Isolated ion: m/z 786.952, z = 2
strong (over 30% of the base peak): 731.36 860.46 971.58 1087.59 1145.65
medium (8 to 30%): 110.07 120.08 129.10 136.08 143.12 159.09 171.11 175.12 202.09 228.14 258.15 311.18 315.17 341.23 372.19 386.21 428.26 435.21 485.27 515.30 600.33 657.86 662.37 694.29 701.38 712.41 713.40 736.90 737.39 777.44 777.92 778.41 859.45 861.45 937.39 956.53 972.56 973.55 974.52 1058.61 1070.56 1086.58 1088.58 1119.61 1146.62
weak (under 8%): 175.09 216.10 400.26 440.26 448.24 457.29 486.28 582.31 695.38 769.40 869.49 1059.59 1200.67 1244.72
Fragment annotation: Imm-F at 120.08, a_2 at 143.12, b_2 at 171.11, y_1 at 175.12, int GSA at 216.10, b_3 at 258.15, b_4-H2O at 311.18, int GSAV at 315.17, y_4 at 428.26, int PVLF at 457.29, y_9++ at 486.28, y_5 at 515.30, y_6 at 662.37, precursor-H2O++ at 777.92, y_9 at 971.58, y_10 at 1058.61, y_11 at 1145.65, y_12 at 1244.72
Peptide call: LGSAVSSPVLFSPVGR
Match probability: 0.99
Not ruled out: nothing close
Calculated monoisotopic mass: 1571.8671 Da
Bonds covered: 10 of 15
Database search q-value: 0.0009
Protein's organism: Homo sapiens
Measured neutral mass: 1571.889 Da
Termini: one end was not made by the enzyme

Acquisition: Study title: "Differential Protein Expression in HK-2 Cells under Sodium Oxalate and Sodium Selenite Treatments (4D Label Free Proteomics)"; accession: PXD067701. The sample was prepared from Homo sapiens. Recorded for this sample: strain: HK-2; material: cells. Enzyme: trypsin. Which instrument and fragmentation? Q Exactive and HCD.